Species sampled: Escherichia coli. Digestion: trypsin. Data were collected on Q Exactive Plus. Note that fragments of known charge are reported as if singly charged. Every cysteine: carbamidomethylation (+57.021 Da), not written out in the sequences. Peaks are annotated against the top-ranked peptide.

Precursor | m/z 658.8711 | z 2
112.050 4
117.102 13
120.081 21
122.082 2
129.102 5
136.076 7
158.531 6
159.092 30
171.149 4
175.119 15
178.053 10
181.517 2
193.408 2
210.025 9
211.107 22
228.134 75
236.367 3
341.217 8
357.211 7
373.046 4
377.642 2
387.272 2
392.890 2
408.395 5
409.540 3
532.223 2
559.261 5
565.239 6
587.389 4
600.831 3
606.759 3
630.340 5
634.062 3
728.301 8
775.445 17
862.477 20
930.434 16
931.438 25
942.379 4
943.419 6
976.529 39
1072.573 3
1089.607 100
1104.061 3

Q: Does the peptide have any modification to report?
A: No modification to report.

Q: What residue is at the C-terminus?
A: Arginine, written R.

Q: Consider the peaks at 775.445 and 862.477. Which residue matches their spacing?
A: The residue mass of serine (S) is 87.032, which matches the gap of 87.032.

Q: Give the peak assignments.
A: 175.119 is y1; 387.272 is y3; 587.389 is y5; 775.445 is y7; 862.477 is y8; 976.529 is y9; 1089.607 is y10; 228.134 is b2; 341.217 is b3; 1072.573 is y10-NH3; 600.831 is y11-NH3^2; 211.107 is b2-NH3

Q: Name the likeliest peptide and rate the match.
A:
1. VQLNSGMSLIVR	high, 99%

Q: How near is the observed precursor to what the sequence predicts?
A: Calculation gives m/z 658.8714, hence an error of -0.4 ppm.

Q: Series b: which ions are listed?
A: b2 and b3.